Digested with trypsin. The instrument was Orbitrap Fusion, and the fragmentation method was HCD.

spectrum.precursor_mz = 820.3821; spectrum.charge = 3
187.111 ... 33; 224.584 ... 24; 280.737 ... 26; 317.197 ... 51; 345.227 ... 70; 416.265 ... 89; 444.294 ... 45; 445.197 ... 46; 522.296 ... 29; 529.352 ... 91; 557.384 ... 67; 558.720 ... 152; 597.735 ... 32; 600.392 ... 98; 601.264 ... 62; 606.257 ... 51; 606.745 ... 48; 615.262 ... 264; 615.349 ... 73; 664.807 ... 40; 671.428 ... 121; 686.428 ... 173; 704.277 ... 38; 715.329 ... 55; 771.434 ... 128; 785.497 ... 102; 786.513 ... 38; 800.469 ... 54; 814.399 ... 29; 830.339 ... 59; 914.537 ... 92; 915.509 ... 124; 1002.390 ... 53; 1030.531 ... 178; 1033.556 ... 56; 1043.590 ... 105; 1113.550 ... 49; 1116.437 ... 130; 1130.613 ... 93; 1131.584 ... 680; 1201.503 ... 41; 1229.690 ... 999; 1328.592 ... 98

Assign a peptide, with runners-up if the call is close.
#1 MHASVSGC(+57.02)GDNLVTDDEAAIVAAR	0.99

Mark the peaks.
187.111: int(SV)
317.197: y3
416.265: y4
529.352: y5
558.720: b11++
600.392: y6
606.257: b12-H2O++
606.745: b12-NH3++
615.262: b12++
664.807: b13++
671.428: y7
715.329: b14++
800.469: y8
814.399: precursor-H2O+++
830.339: b8
915.509: y9
1002.390: b10
1030.531: y10
1116.437: b11
1131.584: y11
1328.592: b13

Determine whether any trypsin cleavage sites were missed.
Zero missed sites.

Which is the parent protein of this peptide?
Methylmalonyl-CoA carboxyltransferase 12S subunit (FEAC_22110, A0A0D8FUT2), residues 209 to 232.

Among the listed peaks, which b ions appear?
b8, b10, b11, b12, b13 and b14.